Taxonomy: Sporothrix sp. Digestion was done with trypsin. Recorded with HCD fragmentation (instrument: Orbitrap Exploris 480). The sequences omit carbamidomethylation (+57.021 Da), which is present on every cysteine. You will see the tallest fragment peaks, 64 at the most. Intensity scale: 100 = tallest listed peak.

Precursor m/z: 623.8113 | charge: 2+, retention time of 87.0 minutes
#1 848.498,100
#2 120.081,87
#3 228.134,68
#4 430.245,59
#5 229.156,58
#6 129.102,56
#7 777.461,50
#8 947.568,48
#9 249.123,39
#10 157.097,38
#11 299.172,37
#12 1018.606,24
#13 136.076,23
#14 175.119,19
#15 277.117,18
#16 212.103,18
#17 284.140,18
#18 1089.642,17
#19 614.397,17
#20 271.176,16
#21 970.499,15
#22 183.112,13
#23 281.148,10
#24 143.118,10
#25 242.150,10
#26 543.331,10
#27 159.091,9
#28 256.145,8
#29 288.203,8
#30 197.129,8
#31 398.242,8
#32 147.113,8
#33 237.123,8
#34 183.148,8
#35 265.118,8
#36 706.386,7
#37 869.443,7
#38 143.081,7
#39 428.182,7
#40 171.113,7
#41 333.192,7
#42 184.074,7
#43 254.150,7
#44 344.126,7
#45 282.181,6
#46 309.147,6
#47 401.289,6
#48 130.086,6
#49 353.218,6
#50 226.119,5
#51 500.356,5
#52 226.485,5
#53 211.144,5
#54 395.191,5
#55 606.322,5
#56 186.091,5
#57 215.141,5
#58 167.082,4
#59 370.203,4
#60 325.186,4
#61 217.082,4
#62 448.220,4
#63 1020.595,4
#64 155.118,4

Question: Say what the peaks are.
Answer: immonium F = 120.081, y1-H2O = 129.102, y1-NH3 = 130.086, immonium Y = 136.076, y1 = 147.113, immonium W = 159.091, a2 = 249.123, b2 = 277.117, y2 = 333.192, int TYY = 428.182, y3 = 430.245, y4 = 543.331, y5 = 706.386, y6 = 869.443, y7 = 970.499

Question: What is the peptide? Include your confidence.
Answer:
* FETYYLPWK	firm
Probably co-isolated: GVAAVAYNVLLR (2+, m/z 623.37): b2 = 157.097, y1 = 175.119, b3 = 228.134, y2 = 288.203, b4 = 299.172, b5 = 398.242, y3 = 401.289, y4 = 500.356, y5 = 614.397, y6 = 777.461, y7 = 848.498, y8 = 947.568, y9 = 1018.606, y10 = 1089.642